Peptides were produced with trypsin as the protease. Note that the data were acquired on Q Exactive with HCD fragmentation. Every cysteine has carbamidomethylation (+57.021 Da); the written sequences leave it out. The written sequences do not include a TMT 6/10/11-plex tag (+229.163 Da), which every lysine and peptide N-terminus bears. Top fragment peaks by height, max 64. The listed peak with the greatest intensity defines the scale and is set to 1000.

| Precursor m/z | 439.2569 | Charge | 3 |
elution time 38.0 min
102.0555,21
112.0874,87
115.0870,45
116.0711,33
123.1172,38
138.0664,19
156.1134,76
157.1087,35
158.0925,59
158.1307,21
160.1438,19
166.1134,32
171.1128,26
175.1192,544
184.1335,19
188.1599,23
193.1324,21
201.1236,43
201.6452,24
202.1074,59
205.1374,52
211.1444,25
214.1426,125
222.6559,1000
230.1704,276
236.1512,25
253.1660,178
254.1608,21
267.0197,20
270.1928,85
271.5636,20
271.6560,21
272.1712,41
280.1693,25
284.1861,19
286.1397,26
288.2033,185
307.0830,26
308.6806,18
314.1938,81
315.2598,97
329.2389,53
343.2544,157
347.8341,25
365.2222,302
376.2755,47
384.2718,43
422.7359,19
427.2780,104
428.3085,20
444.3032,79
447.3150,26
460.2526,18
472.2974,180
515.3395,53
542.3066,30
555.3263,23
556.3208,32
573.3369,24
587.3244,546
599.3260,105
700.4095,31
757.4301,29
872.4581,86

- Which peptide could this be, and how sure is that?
  - LEDLGDLRR	high, 99%

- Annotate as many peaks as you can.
    102.0555 imm E
  112.0874 imm R-NH3
  157.1087 y1-H2O
  158.0925 y1-NH3
  166.1134 y2 2+
  171.1128 int(LG)
  175.1192 y1
  214.1426 y3-NH3 2+
  222.6559 y3 2+
  230.1704 whole tag
  270.1928 int(LR)
  271.6560 y4-NH3 2+
  280.1693 y4 2+
  286.1397 int(DLG)
  308.6806 y5 2+
  314.1938 y2-NH3
  315.2598 a1
  343.2544 b1
  365.2222 y6 2+
  422.7359 y7 2+
  427.2780 y3-NH3
  444.3032 y3
  472.2974 b2
  542.3066 y4-NH3
  587.3244 b3
  599.3260 y5-NH3
  700.4095 b4
  757.4301 b5
  872.4581 b6

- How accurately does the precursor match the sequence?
  Referenced to the computed m/z of 439.2559, the error is +2.3 ppm.

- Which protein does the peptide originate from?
  Protein Hook homolog 3 (Hook3, Q8BUK6), residues 327 to 335.

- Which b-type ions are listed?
  b1, b2, b3, b4, b5 and b6.

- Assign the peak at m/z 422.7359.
  The peak at m/z 422.7359 belongs to y7 2+, i.e. the last 7 residues (DLGDLRR), charge 2+.